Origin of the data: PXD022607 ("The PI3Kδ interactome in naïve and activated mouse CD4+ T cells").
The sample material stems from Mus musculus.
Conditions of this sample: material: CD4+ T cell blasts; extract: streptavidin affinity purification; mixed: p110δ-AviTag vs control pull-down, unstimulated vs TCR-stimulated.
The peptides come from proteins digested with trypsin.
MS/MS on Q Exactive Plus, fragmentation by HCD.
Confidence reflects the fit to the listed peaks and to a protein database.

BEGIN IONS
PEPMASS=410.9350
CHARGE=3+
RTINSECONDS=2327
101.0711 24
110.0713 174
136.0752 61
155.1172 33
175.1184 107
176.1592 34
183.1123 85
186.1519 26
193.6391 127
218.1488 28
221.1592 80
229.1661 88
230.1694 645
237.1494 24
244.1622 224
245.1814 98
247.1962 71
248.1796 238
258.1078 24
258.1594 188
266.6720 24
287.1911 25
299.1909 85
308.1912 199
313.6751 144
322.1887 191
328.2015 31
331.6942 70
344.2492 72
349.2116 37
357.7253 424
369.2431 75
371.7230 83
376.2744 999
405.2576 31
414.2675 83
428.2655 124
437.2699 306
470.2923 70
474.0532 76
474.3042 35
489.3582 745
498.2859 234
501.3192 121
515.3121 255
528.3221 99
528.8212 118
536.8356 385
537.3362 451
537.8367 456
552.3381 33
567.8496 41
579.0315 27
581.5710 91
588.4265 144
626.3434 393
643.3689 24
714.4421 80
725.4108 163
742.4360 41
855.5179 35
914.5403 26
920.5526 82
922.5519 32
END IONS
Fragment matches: intact tag at 230.1694 | y(2)++ at 245.1814 | b(4)-NH3++ at 313.6751 | b(4)++ at 322.1887 | b(5)++ at 371.7230 | y(1) at 376.2744 | precursor-NH3+++ at 405.2576 | b(6)++ at 428.2655 | y(2) at 489.3582 | y(3) at 588.4265 | b(4)-NH3 at 626.3434 | b(4) at 643.3689 | a(5) at 714.4421 | b(5)-NH3 at 725.4108 | b(5) at 742.4360 | b(6) at 855.5179
Ranking:
1. [+229.1629]-DRAAVLK[+229.1629] (55%)
2. none of these (45%)